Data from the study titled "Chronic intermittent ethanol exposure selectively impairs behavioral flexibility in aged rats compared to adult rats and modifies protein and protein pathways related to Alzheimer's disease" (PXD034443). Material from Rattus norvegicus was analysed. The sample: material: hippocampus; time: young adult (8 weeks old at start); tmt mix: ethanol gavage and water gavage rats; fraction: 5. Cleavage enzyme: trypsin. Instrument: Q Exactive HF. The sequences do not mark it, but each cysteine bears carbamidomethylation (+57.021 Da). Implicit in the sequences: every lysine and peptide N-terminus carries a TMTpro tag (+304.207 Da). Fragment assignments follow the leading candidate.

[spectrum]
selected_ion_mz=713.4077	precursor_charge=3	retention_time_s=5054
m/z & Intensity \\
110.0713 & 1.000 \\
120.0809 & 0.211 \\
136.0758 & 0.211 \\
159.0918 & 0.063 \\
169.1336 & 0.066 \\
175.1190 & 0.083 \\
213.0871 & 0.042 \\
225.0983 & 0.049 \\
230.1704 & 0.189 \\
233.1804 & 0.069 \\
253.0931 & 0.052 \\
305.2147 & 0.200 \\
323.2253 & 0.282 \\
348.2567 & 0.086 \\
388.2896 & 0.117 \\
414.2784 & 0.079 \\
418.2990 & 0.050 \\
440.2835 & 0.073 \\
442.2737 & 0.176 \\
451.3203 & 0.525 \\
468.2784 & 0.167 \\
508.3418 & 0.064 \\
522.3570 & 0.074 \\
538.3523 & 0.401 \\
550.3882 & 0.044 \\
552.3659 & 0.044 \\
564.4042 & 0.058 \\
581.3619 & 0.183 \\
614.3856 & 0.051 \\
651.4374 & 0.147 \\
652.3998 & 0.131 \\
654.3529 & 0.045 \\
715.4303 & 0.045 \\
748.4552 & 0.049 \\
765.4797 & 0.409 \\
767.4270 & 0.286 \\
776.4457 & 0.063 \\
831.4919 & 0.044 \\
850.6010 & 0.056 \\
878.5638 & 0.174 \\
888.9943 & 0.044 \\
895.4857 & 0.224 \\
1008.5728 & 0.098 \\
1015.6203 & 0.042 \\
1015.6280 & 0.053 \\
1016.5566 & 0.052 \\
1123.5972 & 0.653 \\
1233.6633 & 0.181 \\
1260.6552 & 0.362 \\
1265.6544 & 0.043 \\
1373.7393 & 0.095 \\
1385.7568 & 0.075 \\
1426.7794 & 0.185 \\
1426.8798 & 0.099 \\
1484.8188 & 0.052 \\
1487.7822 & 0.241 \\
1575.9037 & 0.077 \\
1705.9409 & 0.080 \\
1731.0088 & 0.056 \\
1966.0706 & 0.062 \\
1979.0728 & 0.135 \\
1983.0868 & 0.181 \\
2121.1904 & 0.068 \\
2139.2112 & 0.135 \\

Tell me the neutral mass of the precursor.
2137.201 Da, found by subtracting 1.00728 from the m/z and multiplying the difference by 3.

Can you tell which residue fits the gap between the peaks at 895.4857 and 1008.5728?
Gap of 113.0871 observed, consistent with residue mass 113.0841 for leucine or isoleucine (L/I).

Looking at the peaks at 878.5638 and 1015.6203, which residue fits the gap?
The step is 137.0565; histidine (H) has residue mass 137.0589 and matches it.

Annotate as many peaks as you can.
[(110.0713, "Imm-H"), (136.0758, "Imm-Y"), (225.0983, "DH-CO internal"), (253.0931, "DH internal"), (305.2147, "whole tag"), (440.2835, "a(1)+"), (451.3203, "y(1)+"), (468.2784, "b(1)+"), (538.3523, "y(2)+"), (581.3619, "b(2)+"), (651.4374, "y(3)+"), (652.3998, "b(3)+"), (748.4552, "y(4)-NH3+"), (765.4797, "y(4)+"), (767.4270, "b(4)+"), (878.5638, "y(5)+"), (895.4857, "b(5)+"), (1008.5728, "b(6)+"), (1015.6203, "y(6)+"), (1123.5972, "b(7)+"), (1260.6552, "b(8)+"), (1373.7393, "b(9)+"), (1487.7822, "b(10)+")]

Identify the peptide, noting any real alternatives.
{"YIADQLDHLNISK": "99%"}

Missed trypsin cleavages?
None.

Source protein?
Mitochondrial ribosomal protein 63 (Mrpl57, A0A8I6AJG2), residues 87 to 99.

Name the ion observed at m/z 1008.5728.
m/z 1008.5728 is identified as b(6)+, representing the first 6 residues (YIADQL), charge 1+.